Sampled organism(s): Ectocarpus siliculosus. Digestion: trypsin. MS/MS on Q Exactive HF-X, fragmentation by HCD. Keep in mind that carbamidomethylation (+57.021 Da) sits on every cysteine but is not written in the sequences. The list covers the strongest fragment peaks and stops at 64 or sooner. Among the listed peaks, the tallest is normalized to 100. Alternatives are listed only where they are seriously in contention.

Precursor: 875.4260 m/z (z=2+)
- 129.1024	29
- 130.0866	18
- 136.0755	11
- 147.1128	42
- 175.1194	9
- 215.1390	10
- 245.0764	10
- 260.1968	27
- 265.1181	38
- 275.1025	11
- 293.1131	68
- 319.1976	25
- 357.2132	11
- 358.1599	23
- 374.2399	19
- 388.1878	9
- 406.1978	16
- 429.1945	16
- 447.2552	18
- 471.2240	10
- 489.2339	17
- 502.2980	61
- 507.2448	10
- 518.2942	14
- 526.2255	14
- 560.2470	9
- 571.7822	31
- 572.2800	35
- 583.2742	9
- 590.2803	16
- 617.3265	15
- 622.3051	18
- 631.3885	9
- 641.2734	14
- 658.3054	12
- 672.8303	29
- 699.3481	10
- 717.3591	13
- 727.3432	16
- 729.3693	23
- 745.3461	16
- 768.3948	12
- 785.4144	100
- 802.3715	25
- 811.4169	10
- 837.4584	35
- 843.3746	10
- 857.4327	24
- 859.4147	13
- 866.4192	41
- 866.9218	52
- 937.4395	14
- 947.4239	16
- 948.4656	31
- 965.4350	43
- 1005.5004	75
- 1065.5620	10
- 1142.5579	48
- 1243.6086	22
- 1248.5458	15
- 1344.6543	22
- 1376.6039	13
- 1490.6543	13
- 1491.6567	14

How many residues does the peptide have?
16 residues long.

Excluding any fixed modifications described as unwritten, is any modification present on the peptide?
No modification to report.

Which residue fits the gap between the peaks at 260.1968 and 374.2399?
Delta = 114.0431; match: asparagine (N) (residue mass 114.0429).

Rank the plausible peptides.
EYITTHGYPADGANLK
Probability correct: 99%
Not ruled out: none

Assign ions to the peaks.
{"y1-H2O": 129.1024, "y1-NH3": 130.0866, "immonium Y": 136.0755, "y1": 147.1128, "int(IT)": 215.1390, "y2": 260.1968, "a2": 265.1181, "b2-H2O": 275.1025, "b2": 293.1131, "y3-NH3": 357.2132, "y3": 374.2399, "b3-H2O": 388.1878, "b3": 406.1978, "b4-H2O": 489.2339, "y5": 502.2980, "b4": 507.2448, "int(PADGAN)": 526.2255, "y11++": 571.7822, "y11++ iso1": 572.2800, "b5-H2O": 590.2803, "y6": 617.3265, "y12++": 622.3051, "y13++": 672.8303, "a6": 717.3591, "b6-H2O": 727.3432, "y14++": 729.3693, "b6": 745.3461, "y8-NH3": 768.3948, "y8": 785.4144, "b7": 802.3715, "prec-H2O++": 866.4192, "prec-H2O++ iso1": 866.9218, "a8": 937.4395, "b8-H2O": 947.4239, "b8": 965.4350, "y10": 1005.5004, "y11": 1142.5579, "y12": 1243.6086, "b11": 1248.5458, "y13": 1344.6543, "b13": 1376.6039, "b14": 1490.6543, "b14 iso1": 1491.6567}